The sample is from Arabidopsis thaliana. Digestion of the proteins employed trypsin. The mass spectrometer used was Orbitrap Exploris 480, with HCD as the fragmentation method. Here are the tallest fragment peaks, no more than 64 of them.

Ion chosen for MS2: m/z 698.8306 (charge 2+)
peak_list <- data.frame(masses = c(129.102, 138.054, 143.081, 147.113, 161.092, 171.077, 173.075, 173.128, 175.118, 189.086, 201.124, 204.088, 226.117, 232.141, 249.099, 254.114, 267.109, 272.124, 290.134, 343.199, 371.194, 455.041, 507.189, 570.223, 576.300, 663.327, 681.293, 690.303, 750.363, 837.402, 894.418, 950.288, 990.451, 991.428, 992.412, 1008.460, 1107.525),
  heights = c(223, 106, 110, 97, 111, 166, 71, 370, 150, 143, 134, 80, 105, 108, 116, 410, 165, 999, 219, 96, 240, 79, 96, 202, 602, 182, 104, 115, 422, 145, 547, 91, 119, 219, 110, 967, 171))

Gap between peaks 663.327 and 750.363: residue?
A gap of 87.036 fits serine (S), residue mass 87.032.

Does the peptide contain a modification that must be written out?
No, there is none to report.

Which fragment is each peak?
{"129.10": "y1-H2O", "147.11": "y1", "161.09": "a2", "171.08": "b2-H2O", "173.13": "int. TV-CO", "189.09": "b2", "201.12": "int. TV", "272.12": "b3-H2O", "290.13": "b3", "371.19": "b4-H2O", "576.30": "y6", "663.33": "y7", "750.36": "y8", "837.40": "y9", "894.42": "y10", "990.45": "y11-H2O", "991.43": "y11-NH3", "1008.46": "y11", "1107.53": "y12"}

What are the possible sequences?
#1 STTVNGSSSPSSASK (prob. 0.99)

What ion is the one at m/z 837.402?
m/z 837.402 corresponds to y9, i.e. the last 9 residues (SSSPSSASK), charge 1+.